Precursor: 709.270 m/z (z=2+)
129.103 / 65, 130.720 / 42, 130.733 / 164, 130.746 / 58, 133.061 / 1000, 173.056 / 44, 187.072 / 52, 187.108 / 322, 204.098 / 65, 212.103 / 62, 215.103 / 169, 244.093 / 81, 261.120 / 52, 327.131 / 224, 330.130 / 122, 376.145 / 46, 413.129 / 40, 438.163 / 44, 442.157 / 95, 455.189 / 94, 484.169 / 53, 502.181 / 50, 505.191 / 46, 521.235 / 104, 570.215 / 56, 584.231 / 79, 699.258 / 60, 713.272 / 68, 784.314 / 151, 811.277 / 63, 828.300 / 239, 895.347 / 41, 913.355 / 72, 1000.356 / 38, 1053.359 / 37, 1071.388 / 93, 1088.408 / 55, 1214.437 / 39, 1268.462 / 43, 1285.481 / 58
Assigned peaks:
133.061 → y1
204.098 → y2
261.120 → y3
376.145 → y4
505.191 → y5
1088.408 → y10
215.103 → b2
330.130 → b3
784.314 → b7
913.355 → b8
1214.437 → b11
1285.481 → b12
187.072 → y2-NH3
244.093 → y3-NH3
1071.388 → y10-NH3
895.347 → b8-H2O
1268.462 → b12-NH3
187.108 → a2
173.056 → int DG
212.103 → int PN
327.131 → int DPN
442.157 → int DPND
455.189 → int PNDQ
502.181 → int DQEE
584.231 → int PNDQE
713.272 → int PNDQEE
Best hit: DVDPNDQEEDGAN
Confidence in the match: 99%
Other possibilities: n/a
Monoisotopic mass: 1416.5277 Da; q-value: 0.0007; From protein: 26S proteasome regulatory subunit 6A (PSMC3, P17980); Location: 98-110

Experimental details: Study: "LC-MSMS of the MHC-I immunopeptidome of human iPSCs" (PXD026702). Derived from Homo sapiens. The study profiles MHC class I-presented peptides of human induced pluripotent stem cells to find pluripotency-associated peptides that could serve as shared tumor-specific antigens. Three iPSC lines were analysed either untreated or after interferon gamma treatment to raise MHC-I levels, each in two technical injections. Sample details: strain: Fibro-iPSC; material: cells; treatment: untreated; extract: MHC class I immunoprecipitation (W6/32). No digest: the peptides were measured without adding a protease. Which instrument? Q Exactive HF.